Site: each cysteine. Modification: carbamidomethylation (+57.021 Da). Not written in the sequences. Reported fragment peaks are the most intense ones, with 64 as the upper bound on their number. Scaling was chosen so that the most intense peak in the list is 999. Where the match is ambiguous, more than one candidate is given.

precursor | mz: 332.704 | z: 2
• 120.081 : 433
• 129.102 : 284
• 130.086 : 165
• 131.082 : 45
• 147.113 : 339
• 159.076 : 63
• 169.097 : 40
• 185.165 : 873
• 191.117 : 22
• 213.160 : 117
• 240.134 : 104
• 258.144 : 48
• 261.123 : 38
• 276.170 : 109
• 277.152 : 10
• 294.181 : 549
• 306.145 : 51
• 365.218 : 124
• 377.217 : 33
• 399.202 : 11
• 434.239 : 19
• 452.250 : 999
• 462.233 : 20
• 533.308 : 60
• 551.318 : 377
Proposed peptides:
  LVSAFK [very strong, 99%]
Modifications: none | Chemical formula: C32H53N7O8 | Monoisotopic mass: 663.3956 Da | Backbone bonds with an ion: 5 of 5 | Residues whose order the peaks leave open: none
Identified fragments: 147.113 [y1], 294.181 [y2], 365.218 [y3], 452.250 [y4], 551.318 [y5], 213.160 [b2], 129.102 [y1-H2O], 130.086 [y1-NH3], 276.170 [y2-H2O], 277.152 [y2-NH3], 434.239 [y4-H2O], 533.308 [y5-H2O], 185.165 [a2], 131.082 [internal SA-CO], 159.076 [internal SA], 240.134 [internal VSA-H2O], 258.144 [internal VSA], 306.145 [internal SAF], 120.081 [immonium F]

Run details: The material is from Homo sapiens. The sample was digested using trypsin. Which fragmentation method? HCD.